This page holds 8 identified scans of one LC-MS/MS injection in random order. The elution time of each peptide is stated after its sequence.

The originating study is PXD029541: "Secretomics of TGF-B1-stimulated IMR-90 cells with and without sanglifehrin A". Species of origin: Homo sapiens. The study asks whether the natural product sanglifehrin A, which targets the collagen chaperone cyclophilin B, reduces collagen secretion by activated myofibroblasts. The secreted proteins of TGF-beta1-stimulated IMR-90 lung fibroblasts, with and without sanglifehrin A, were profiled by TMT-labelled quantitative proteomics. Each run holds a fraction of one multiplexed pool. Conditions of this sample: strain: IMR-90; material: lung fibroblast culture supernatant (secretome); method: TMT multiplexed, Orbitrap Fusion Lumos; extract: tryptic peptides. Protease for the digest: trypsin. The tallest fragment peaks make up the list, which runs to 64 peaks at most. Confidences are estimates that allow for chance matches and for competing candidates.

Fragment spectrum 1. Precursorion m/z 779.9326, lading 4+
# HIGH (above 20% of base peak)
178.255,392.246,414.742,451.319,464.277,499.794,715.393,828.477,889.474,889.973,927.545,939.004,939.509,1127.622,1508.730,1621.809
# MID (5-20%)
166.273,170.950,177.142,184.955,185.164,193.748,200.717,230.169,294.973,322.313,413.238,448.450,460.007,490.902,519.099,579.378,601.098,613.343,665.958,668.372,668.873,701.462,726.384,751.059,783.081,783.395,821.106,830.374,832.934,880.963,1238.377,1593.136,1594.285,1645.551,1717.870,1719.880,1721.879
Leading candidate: (+304.21)-SPPELVAEIVLVDDFSDREHLK(+304.21) [0.99]
Identified fragments: 392.246 (b1), 413.238 (ELVA internal), 451.319 (y1), 668.372 (y8^2), 668.873 (y8^2 isotope), 701.462 (y3), 715.393 (b4), 783.395 (y10^2), 828.477 (b5), 832.934 (y11^2), 880.963 (y12-17^2), 889.474 (y12^2), 889.973 (y12^2 isotope), 927.545 (b6), 939.004 (y13^2), 939.509 (y13^2 isotope), 1127.622 (b8)
Retention time: 80.3 min

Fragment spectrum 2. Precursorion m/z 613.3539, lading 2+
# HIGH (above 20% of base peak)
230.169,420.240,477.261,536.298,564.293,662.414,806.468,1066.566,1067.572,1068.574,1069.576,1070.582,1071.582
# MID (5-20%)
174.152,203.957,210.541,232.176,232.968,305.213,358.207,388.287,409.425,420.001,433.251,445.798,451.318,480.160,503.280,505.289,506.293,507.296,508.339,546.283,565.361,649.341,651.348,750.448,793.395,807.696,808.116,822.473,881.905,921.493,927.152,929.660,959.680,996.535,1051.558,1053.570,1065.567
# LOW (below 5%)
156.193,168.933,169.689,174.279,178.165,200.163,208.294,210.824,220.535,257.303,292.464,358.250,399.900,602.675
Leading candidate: (+304.21)-DGSPGGK(+304.21) [0.99]
Identified fragments: 305.213 (cleaved tag), 420.240 (b1), 451.318 (y1), 477.261 (b2), 508.339 (y2), 536.298 (a3), 546.283 (b3-18), 564.293 (b3), 565.361 (y3), 662.414 (y4), 806.468 (y6)
Retention time: 27.4 min

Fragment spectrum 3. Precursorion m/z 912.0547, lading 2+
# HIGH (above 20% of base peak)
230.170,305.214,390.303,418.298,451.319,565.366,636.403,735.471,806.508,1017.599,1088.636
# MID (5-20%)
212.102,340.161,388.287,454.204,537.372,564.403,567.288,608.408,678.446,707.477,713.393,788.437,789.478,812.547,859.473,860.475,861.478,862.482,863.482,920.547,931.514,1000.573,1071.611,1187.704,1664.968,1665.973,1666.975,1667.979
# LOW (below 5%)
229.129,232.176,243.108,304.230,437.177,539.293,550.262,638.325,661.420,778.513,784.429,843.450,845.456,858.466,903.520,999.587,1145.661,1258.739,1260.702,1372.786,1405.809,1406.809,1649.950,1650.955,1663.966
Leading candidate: (+304.21)-LFAVAPNQNLK(+304.21) [0.99]
Identified fragments: 212.102 (PN internal), 243.108 (NQ internal), 305.214 (cleaved tag), 340.161 (PNQ internal), 390.303 (a1), 418.298 (b1), 451.319 (y1), 454.204 (PNQN internal), 537.372 (a2), 564.403 (y2), 565.366 (b2), 567.288 (PNQNL internal), 608.408 (a3), 636.403 (b3), 661.420 (y3-17), 678.446 (y3), 707.477 (a4), 735.471 (b4), 778.513 (a5), 789.478 (y4-17), 806.508 (b5), 903.520 (y5-17), 920.547 (y5), 999.587 (b7-18), 1000.573 (b7-17), 1017.599 (b7), 1071.611 (y7-17), 1088.636 (y7), 1145.661 (b8), 1187.704 (y8), 1258.739 (y9), 1372.786 (b10), 1405.809 (y10), 1406.809 (y10 isotope)
Retention time: 61.0 min

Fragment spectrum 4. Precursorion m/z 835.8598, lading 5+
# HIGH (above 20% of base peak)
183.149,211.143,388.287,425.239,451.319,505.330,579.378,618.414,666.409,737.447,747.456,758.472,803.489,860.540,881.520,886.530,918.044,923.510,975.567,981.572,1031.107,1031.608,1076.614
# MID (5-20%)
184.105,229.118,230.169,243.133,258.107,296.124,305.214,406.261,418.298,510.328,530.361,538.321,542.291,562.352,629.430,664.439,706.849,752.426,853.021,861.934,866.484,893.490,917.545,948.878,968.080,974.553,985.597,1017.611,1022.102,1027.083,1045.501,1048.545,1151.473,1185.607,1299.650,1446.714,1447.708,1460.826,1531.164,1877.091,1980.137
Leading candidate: (+304.21)-TVLEIDTPK(+304.21)VEQVPIVDIMFNDFGEASQK(+304.21) [0.99]
Identified fragments: 183.149 (PI-28 internal), 211.143 (PI internal), 229.118 (ID internal), 243.133 (LE internal), 258.107 (EQ internal), 305.214 (cleaved tag), 406.261 (b1), 425.239 (y5-17^2), 451.319 (y1), 505.330 (b2), 530.361 (PK(+304.21) internal), 538.321 (PIVDI internal), 562.352 (y2-17), 579.378 (y2), 618.414 (b3), 629.430 (PK(+304.21)V internal), 666.409 (y3), 737.447 (y4), 747.456 (b4), 758.472 (PK(+304.21)VE internal), 803.489 (b9^2), 853.021 (b10^2), 860.540 (b5), 866.484 (y5), 886.530 (PK(+304.21)VEQ internal), 917.545 (b11^2), 923.510 (y6), 975.567 (b6), 981.572 (b12^2), 985.597 (PK(+304.21)VEQV internal), 1022.102 (b13-18^2), 1031.107 (b13^2), 1031.608 (b13^2 isotope), 1076.614 (b7), 1185.607 (y8), 1299.650 (y9), 1446.714 (y10), 1447.708 (y10 isotope)
Retention time: 84.7 min

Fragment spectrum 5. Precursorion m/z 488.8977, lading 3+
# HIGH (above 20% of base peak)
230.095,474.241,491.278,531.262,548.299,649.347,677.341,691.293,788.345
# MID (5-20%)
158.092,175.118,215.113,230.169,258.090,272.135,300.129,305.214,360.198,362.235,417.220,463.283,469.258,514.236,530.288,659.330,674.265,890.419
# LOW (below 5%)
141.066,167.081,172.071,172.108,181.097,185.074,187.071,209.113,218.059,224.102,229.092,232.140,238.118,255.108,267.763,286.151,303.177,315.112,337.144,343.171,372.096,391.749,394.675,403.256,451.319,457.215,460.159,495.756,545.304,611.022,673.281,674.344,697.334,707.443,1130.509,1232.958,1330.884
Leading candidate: (+304.21)-GEGEPC(+57.02)GGGGAGR [0.99]
Identified fragments: 158.092 (y1-17), 172.071 (GGG internal), 175.118 (y1), 187.071 (EG internal), 209.113 (y5^2), 215.113 (y2-17), 218.059 (C(+57.02)G internal), 229.092 (GGGG internal), 230.095 (PC(+57.02)-28 internal), 232.140 (y2), 258.090 (PC(+57.02) internal), 286.151 (y3-17), 303.177 (y3), 305.214 (cleaved tag), 315.112 (PC(+57.02)G internal), 343.171 (y4-17), 360.198 (y4), 362.235 (b1), 394.675 (y9^2), 417.220 (y5), 457.215 (y6-17), 463.283 (a2), 474.241 (y6), 491.278 (b2), 514.236 (y7-17), 530.288 (b3-18), 531.262 (y7), 548.299 (b3), 649.347 (a4), 659.330 (b4-18), 674.265 (y8-17), 677.341 (b4), 691.293 (y8), 788.345 (y9)
Retention time: 26.1 min

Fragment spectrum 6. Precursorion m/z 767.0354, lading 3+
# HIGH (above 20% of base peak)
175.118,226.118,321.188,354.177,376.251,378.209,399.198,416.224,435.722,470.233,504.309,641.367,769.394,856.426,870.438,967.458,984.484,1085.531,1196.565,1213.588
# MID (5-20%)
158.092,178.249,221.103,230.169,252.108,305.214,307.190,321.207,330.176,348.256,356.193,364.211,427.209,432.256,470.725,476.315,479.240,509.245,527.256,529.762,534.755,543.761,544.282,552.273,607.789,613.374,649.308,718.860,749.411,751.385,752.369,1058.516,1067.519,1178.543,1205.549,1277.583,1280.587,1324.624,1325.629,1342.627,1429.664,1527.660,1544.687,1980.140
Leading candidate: (+304.21)-AQHNDSEQTQSPQQPGSR [0.99]
Identified fragments: 158.092 (y1-17), 175.118 (y1), 226.118 (PQ internal), 252.108 (HN internal), 305.214 (cleaved tag), 321.188 (b3^2), 348.256 (a1), 354.177 (PQQ internal), 376.251 (b1), 378.209 (b4^2), 399.198 (y4-17), 416.224 (y4), 427.209 (b5-17^2), 435.722 (b5^2), 470.233 (b6-18^2), 470.725 (b6-17^2), 476.315 (a2), 479.240 (b6^2), 504.309 (b2), 527.256 (y5-17), 534.755 (b7-18^2), 543.761 (b7^2), 544.282 (y5), 607.789 (b8^2), 613.374 (a3), 641.367 (b3), 649.308 (b9-18^2), 751.385 (y7-18), 752.369 (y7-17), 769.394 (y7), 856.426 (y8), 870.438 (b5), 967.458 (y9-17), 984.484 (y9), 1067.519 (y10-18), 1085.531 (y10), 1196.565 (b8-18), 1213.588 (y11), 1324.624 (y12-18), 1325.629 (y12-18 isotope), 1342.627 (y12), 1429.664 (y13), 1527.660 (y14-17), 1544.687 (y14)
Retention time: 24.3 min

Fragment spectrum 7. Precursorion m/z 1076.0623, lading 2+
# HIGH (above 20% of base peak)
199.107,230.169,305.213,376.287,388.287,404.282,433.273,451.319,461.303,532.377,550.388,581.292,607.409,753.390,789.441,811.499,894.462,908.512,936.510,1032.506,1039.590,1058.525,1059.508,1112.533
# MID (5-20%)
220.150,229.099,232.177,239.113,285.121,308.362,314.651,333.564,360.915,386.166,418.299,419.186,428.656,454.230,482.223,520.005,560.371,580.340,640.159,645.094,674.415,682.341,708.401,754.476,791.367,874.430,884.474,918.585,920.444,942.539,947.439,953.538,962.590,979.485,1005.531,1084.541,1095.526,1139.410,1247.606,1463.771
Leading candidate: (+304.21)-VGVNDFC(+57.02)PM(+15.99)GFGVK(+304.21) [0.95]
Identified fragments: 305.213 (cleaved tag), 376.287 (a1), 386.166 (GVND internal), 404.282 (b1), 451.319 (y1), 461.303 (b2), 532.377 (a3), 550.388 (y2), 560.371 (b3), 607.409 (y3), 674.415 (b4), 754.476 (y4), 789.441 (b5), 811.499 (y5), 874.430 (y13^2), 908.512 (a6), 936.510 (b6)
Retention time: 66.7 min

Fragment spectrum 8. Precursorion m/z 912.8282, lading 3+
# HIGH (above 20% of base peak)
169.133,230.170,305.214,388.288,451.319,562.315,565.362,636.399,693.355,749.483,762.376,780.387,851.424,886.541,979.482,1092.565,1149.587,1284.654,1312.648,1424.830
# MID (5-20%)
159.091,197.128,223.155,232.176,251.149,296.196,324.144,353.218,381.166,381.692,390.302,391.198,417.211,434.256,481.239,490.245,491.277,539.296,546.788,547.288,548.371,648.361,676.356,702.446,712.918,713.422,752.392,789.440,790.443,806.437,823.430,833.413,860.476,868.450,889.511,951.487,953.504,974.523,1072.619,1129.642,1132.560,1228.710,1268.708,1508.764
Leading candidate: (+304.21)-EGAMSAQLGYPVVGWHIANK(+304.21) [0.99]
Identified fragments: 159.091 (W immonium), 169.133 (PV-28 internal), 197.128 (PV internal), 223.155 (HI-28 internal), 251.149 (HI internal), 296.196 (PVV internal), 305.214 (cleaved tag), 324.144 (WH internal), 353.218 (PVVG internal), 381.166 (GWH internal), 417.211 (GYPV internal), 434.256 (b1), 451.319 (y1), 491.277 (b2), 539.296 (PVVGW internal), 562.315 (b3), 565.362 (y2), 636.399 (y3), 676.356 (PVVGWH internal), 693.355 (b4), 712.918 (y10^2), 713.422 (y10^2 isotope), 749.483 (y4), 752.392 (a5), 762.376 (b5-18), 780.387 (b5), 823.430 (a6), 833.413 (b6-18), 851.424 (b6), 886.541 (y5), 951.487 (a7), 979.482 (b7), 1072.619 (y6), 1092.565 (b8), 1129.642 (y7), 1132.560 (b9-17), 1149.587 (b9), 1228.710 (y8), 1284.654 (a10), 1312.648 (b10), 1424.830 (y10), 1508.764 (b12)
Retention time: 64.1 min